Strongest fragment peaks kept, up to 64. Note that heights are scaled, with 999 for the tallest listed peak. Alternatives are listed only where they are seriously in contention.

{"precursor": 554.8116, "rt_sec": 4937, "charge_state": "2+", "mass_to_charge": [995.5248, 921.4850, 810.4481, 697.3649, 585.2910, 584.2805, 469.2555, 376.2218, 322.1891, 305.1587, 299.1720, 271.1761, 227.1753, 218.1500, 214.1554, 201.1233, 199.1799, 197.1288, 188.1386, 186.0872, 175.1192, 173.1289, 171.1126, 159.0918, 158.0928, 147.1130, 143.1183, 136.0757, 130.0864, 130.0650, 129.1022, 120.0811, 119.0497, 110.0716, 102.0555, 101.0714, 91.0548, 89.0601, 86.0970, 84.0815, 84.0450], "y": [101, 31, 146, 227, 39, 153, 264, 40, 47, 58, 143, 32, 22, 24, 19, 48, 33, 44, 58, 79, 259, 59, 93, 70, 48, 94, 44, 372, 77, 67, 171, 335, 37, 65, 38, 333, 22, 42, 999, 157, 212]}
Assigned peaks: {"175.1192": "y1", "322.1891": "y2", "469.2555": "y3", "584.2805": "y4", "697.3649": "y5", "810.4481": "y6", "995.5248": "y8", "171.1126": "b2", "299.1720": "b3", "158.0928": "y1-NH3", "305.1587": "y2-NH3", "921.4850": "y7-NH3", "143.1183": "a2", "271.1761": "a3", "186.0872": "int. GQ", "199.1799": "int. LL-CO", "227.1753": "int. LL", "84.0450": "Imm-Q-NH3", "86.0970": "Imm-L/I", "101.0714": "Imm-Q", "120.0811": "Imm-F"}
Peptide call: LGQLLDFFR
Confidence: high
Modifications: none; Molecular formula: C53H81N13O13; Bond coverage: 8 of 8; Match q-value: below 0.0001; Stretches of unproven order: none

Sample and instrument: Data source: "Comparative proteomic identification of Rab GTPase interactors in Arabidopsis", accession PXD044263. Species of origin: Arabidopsis thaliana. The sample: strain: Col-0; material: roots; treatment: naphthyl acetic acid; dose: 5 µM; time: 3 days after treatment (17 days growth); medium: 0.3x Murashige and Skoog, 1% sucrose, liquid; extract: anti-GFP co-immunoprecipitation of crosslinked microsomes. Digestion was done with trypsin. Mass spectrometer used: Q Exactive.